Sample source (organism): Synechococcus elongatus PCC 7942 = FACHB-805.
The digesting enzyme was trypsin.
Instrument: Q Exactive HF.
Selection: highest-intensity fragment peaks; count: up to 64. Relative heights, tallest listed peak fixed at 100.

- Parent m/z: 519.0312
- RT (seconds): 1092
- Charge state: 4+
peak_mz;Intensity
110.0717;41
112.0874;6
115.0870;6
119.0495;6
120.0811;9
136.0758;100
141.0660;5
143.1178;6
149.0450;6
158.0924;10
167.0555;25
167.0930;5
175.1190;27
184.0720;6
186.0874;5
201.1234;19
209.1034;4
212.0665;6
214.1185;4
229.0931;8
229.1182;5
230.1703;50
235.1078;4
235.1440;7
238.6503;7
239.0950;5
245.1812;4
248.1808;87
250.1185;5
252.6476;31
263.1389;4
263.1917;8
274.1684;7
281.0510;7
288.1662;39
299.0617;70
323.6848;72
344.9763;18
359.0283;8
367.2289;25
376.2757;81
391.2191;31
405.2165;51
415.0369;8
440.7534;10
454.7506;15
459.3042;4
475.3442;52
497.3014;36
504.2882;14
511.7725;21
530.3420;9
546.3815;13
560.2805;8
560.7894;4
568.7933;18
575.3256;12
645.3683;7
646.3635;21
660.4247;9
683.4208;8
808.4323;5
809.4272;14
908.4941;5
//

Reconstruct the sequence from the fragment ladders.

Converting the precursor at m/z 519.0312 (4+) to neutral mass gives 2072.096 Da.

The y series goes from the C-terminus, and its starting value is water plus a proton (19.018):
y1 376.2757: +357.2579 = K(+229.16)
y2 475.3442: +99.0685 = V
y3 546.3815: +71.0373 = A
y4 660.4247: +114.0432 = N
The whole peptide (MH+) lies 1412.68 above the last y ion, matching residues left unassigned

b ladder from the N-terminus, baseline proton = 1.007:
b1 367.2289: +366.2216 = H with the terminal +229.16
b2 504.2882: +137.0593 = H
b3 575.3256: +71.0374 = A
b4 646.3635: +71.0379 = A
b5 809.4272: +163.0637 = Y
b6 908.4941: +99.0669 = V

Across the two ladders, b 908.4941 to the complement of y 660.4247: 505.19 = residues left unassigned

These singly charged ions give only part of the sequence: (+229.16)-HHAAYV(505.19 Da)NAVK(+229.16).

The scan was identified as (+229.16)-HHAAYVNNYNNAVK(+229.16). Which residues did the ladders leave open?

505.19 = NNYN (calculated 505.192)
Peptide mass: 2072.096 Da (calculated).

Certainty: 99%
Matched peaks: imm. H (110.0717); imm. Y (136.0758); internal NA-CO (158.0924); internal NA (186.0874); internal HA (209.1034); internal VN (214.1185); internal NN (229.0931); intact tag (230.1703); internal AY (235.1078); internal YV-CO (235.1440); b2^2 (252.6476); internal YV (263.1389); b3^2 (288.1662); b4^2 (323.6848); b1 (367.2289); y1 (376.2757); b5^2 (405.2165); b6^2 (454.7506); y2 (475.3442); b2 (504.2882); b7^2 (511.7725); y3 (546.3815); b8-NH3^2 (560.2805); b8^2 (568.7933); b3 (575.3256); b4 (646.3635); y4 (660.4247); b5 (809.4272); b6 (908.4941)